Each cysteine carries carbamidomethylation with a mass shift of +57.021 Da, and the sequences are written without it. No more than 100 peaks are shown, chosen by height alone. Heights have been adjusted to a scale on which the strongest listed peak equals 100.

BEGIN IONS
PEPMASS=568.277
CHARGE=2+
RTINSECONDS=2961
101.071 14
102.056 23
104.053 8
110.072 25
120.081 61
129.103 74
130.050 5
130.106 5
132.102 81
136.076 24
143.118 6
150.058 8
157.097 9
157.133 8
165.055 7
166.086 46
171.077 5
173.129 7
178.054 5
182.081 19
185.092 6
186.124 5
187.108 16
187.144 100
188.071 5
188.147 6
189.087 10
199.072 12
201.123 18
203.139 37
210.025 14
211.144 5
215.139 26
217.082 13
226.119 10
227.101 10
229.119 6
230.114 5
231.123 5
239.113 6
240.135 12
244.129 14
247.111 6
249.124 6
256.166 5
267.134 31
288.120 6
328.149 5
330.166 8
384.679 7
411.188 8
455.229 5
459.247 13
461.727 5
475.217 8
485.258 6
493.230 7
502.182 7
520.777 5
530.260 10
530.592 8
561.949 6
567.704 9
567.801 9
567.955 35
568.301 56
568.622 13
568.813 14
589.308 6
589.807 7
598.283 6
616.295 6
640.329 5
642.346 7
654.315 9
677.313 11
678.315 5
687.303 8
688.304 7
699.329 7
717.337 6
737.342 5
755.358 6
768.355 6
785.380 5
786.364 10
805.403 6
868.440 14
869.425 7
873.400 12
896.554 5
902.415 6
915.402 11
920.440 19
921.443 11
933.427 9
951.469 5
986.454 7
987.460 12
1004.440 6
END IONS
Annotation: 132.102 is y1 | 203.139 is y2 | 157.097 is b2 | 256.166 is b3 | 616.295 is b7 | 717.337 is b8 | 598.283 is b7-H2O | 699.329 is b8-H2O | 786.364 is b9-H2O | 915.402 is b10-H2O | 986.454 is b11-H2O | 129.103 is a2 | 226.119 is internal-GVS-H2O | 244.129 is internal-GVS | 288.120 is internal-SEA | 102.056 is immonium E | 130.106 is a2 iso1
Match: VGVSGSETSEAL (99%)
Calculated monoisotopic mass: 1134.5404 Da
Matched intensity: 24%
Bonds covered: 6 of 11
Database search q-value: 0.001
Protein: Fatty acid synthase (FASN, P49327)
Taxon: Homo sapiens
Measured neutral mass: 1134.539 Da

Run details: The sample material stems from Homo sapiens. Experimental condition: material: prefrontal cortex, sarkosyl-insoluble filament extract; clinical group: FTLD-TDP type C; extract: sarkosyl-insoluble, chymotrypsin digest; fraction: 1. Digested with chymotrypsin. Acquired on Q Exactive Plus with HCD.